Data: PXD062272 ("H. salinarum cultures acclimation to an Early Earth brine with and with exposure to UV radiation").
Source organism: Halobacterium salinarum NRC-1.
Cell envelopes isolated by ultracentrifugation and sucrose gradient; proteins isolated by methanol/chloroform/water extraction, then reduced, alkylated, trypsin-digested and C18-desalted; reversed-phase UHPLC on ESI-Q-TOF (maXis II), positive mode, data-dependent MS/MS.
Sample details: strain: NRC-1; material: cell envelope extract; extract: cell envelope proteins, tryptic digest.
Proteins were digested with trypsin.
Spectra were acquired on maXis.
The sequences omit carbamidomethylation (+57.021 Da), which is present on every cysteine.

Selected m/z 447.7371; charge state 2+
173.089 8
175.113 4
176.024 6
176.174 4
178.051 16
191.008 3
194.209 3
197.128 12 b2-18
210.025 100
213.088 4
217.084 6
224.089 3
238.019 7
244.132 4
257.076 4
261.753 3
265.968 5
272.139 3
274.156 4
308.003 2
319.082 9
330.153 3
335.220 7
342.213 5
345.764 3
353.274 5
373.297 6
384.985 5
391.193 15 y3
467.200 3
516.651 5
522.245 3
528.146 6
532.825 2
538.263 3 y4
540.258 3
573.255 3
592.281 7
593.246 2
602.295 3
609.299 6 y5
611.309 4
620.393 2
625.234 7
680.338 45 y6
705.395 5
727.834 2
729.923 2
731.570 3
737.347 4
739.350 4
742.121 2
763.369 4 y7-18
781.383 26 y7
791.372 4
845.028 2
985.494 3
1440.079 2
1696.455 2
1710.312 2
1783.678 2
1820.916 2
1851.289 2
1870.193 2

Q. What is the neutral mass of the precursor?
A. 893.460 Da, the result of (m/z minus 1.00728) times 2.

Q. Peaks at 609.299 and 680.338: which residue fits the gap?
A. Gap 71.039: alanine (A), residue mass 71.037.

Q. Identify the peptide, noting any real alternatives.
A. ITAAFTDR [0.99]